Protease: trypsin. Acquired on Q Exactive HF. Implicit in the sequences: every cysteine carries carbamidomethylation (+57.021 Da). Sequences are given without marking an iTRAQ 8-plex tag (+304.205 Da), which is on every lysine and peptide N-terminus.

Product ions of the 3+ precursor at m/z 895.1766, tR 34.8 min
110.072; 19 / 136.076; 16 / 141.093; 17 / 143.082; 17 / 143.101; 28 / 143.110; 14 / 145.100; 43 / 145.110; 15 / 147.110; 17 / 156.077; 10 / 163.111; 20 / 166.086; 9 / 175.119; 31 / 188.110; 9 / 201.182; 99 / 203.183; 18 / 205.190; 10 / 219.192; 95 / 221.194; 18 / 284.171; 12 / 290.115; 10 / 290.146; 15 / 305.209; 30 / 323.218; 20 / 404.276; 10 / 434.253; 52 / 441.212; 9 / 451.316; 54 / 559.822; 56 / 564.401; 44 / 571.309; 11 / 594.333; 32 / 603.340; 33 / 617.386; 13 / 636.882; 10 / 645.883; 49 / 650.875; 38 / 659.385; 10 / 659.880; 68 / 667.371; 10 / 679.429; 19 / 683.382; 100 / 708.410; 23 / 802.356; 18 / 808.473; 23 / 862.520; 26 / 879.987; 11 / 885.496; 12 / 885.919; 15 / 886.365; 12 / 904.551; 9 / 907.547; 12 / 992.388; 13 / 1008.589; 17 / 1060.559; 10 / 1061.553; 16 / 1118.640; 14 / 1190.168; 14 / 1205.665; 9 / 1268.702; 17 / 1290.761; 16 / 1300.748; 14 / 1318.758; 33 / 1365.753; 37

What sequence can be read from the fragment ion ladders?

With a charge of 3+, the precursor at m/z 895.1766 amounts to 2682.508 Da as a neutral molecule.

y ions in order from the C-terminus, measured from water plus a proton (19.018):
y1 451.316: +432.298 = K(+304.21)
y2 564.401: +113.085 = L/I
y3 679.429: +115.028 = D
y4 808.473: +129.044 = E
y5 907.547: +99.074 = V
y6 1008.589: +101.042 = T
y8 1268.702: +260.113 = a gap consistent with L/I + M(+15.99), or P + Y
y9 1365.753: +97.051 = P
How far from the last y ion to MH+? 1317.76 = an open gap

Start at 1.007 (a proton) and follow the b series from the N-terminus:
b1 434.253: +433.246 = E with the terminal +304.21
b2 571.309: +137.056 = H
b4 1118.640: +547.331 = a gap consistent with D + K(+304.21)
b5 1205.665: +87.025 = S
b6 1318.758: +113.093 = L/I

Combined: EH(547.331 Da)SLP(260.113 Da)TVEDLK. These steps give only the mass of each gap. L stands for leucine or isoleucine, which have the same mass.

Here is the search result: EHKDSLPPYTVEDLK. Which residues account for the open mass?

K(+304.21)D weighs 547.327, for the gap of 547.331.
PY weighs 260.116, for the gap of 260.113.
Peptide mass: 2682.500 Da (calculated).

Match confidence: confident, 99%
Fragment matches:
y9++ 683.382
b6++ 659.880
b4++ 559.822
y1 451.316
b1 434.253
y2 564.401
b6-H2O++ 650.875
y9 1365.753
b6 1318.758
b5++ 603.340
b5-H2O++ 594.333
b7++ 708.410
y4 808.473
y3 679.429
immonium H 110.072
y8 1268.702
y6 1008.589
immonium Y 136.076
a6 1290.761
b6-H2O 1300.748
b4 1118.640
y5 907.547
b10-H2O++ 879.987
b2 571.309
b13++ 1060.559
b5 1205.665